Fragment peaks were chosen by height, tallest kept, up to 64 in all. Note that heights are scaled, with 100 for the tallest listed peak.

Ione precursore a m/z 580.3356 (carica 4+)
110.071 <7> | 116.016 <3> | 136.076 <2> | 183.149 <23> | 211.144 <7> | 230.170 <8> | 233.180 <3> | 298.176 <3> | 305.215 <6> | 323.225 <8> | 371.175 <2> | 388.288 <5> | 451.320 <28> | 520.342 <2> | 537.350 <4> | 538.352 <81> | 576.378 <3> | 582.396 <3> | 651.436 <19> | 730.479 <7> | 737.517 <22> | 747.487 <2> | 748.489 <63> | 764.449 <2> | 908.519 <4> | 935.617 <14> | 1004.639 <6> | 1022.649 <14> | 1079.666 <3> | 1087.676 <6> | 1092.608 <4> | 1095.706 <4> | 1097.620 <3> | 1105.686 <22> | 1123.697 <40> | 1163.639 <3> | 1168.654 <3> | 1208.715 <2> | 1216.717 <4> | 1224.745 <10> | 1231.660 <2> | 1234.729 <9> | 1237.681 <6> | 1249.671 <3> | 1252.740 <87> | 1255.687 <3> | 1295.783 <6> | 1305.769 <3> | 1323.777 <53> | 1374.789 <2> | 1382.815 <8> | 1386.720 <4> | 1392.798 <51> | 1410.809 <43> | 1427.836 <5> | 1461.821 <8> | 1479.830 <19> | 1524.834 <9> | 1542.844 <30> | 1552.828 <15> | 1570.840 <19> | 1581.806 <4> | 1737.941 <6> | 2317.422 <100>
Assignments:
- y1 +K(tmtpro), 451.320
- y2 +S, 538.352
- y3 +L, 651.436
- y4 +P, 748.489
- y5 +C(cam), 908.519
- y12, 1581.806
- b1 +(tmtpro)-K(tmtpro), 737.517
- b3 +PT, 935.617
- b4 +S, 1022.649
- b5 +T, 1123.697
- b6 +E, 1252.740
- b7 +A, 1323.777
- b8 +S, 1410.809
- b9 +C(cam), 1570.840
- y2-H2O, 520.342
- y4-H2O, 730.479
- b4-H2O, 1004.639
- b5-H2O, 1105.686
- b6-H2O, 1234.729
- b7-H2O, 1305.769
- b8-H2O, 1392.798
- b9-H2O, 1552.828
- a5, 1095.706
- a6, 1224.745
- a7, 1295.783
- a8, 1382.815
- a9, 1542.844
- int. PL-CO, 183.149
- int. PL, 211.144
- int. PLS, 298.176
- int. C(cam)PL, 371.175
- tag ion, 305.215
Best hit: (tmtpro)-K(tmtpro)PTSTEASC(cam)PLSK(tmtpro)
Match probability: 99%
Calculated mass: 2317.3133 Da; Mass error: -0.0 ppm; Explained intensity: 74%; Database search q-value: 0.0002; Protein: Phosphatidylinositol 3,4,5-trisphosphate 5-phosphatase 2 (Inppl1, Q9WVR3); Residues: 919-931; Organism: Rattus norvegicus; Neutral mass: 2317.313 Da; Residues the ladder does not order: P2-T3

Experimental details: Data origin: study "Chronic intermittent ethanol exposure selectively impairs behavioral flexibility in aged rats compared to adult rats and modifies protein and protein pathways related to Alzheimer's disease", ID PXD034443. Sample organism: Rattus norvegicus. Experimental condition: material: hippocampus; time: young adult (8 weeks old at start); tmt mix: ethanol gavage and water gavage rats; fraction: 11. The protein sample was treated with trypsin for digestion. These spectra were measured on Q Exactive HF.